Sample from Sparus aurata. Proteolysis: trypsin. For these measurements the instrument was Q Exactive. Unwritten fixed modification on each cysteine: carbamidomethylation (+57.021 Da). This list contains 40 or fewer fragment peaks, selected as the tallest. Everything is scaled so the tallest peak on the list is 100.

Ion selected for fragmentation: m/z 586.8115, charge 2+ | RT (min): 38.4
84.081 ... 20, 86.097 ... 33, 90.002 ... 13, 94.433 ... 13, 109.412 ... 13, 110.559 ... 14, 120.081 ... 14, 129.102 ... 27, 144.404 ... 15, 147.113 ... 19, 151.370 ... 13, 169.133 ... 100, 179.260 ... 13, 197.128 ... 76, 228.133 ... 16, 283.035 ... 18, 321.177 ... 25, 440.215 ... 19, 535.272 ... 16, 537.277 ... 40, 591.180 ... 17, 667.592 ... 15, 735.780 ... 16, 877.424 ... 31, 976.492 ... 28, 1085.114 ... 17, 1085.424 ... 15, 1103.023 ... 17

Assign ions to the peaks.
147.113 y1
321.177 y3
535.272 y5
877.424 y8
976.492 y9
537.277 y10++
197.128 b2
129.102 y1-H2O
169.133 a2
228.133 int VQ
440.215 int PVQD
84.081 K-NH3 immonium

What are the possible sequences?
VPVQDVVDSSK 0.99